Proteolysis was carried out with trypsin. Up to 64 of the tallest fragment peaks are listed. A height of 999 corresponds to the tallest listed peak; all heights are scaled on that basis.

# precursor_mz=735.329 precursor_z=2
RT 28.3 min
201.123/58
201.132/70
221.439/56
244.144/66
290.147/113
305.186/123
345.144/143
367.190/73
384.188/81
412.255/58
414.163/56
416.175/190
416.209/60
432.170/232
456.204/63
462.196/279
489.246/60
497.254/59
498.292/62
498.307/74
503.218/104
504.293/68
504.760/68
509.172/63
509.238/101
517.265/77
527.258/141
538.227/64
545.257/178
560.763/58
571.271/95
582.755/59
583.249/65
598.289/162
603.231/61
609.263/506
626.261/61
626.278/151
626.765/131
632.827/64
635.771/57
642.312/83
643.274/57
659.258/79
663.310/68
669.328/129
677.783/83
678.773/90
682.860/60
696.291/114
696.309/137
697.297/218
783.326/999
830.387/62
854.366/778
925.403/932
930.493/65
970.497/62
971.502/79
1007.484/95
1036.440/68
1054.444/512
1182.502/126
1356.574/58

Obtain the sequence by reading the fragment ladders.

The uncharged mass of the precursor at m/z 735.329 (2+) is 1468.643 Da.

y series (read from the C-terminus; start 19.018, water plus a proton):
y2 290.147: +271.129 = a gap that may be D + R (this step gives no order)
y4 462.196: +172.049 = a gap that may be D + G (this step gives no order)
y5 609.263: +147.067 = F
y6 696.291: +87.028 = S
y7 783.326: +87.035 = S
y8 854.366: +71.040 = A
y9 925.403: +71.037 = A
y10 1054.444: +129.041 = E
y11 1182.502: +128.058 = Q
y13 1356.574: +174.072 = a mass that would fit S + S
From the last y ion up to MH+: 113.08 = L/I

The b ions, taken from the N-terminus, build up from a proton (1.007):
b2 201.123: +200.116 = a gap that may be L/I + S, or T + V (this step gives no order)
b? 545.257: +344.134 = a gap of unknown composition

b 201.123 plus y 1356.574 differs from the neutral mass plus two protons by 87.04 = S
b 201.123 plus y 1182.502 differs from the neutral mass plus two protons by 87.03 = S

That gives LSSQEAASSF(172.049 Da)(271.129 Da); these steps do not settle the rest. I and L are not distinguished.

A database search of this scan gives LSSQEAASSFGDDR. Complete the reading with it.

GD weighs 172.048, for the gap of 172.049.
DR weighs 271.128, for the gap of 271.129.
Calculated mass 1468.643 Da; observed 1468.643 Da.

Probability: 99%
Marked peaks: 201.12 b2, 290.15 y2, 416.18 internal-SQEA, 432.17 internal-SSQE, 462.20 y4, 517.27 a5, 545.26 b5, 582.76 y11-H2O++, 583.25 y11-NH3++, 598.29 b6-H2O, 609.26 y5, 626.26 y12-H2O++, 626.77 y12-NH3++, 669.33 b7-H2O, 696.29 y6, 783.33 y7, 854.37 y8, 925.40 y9, 1036.44 y10-H2O, 1054.44 y10, 1182.50 y11, 1356.57 y13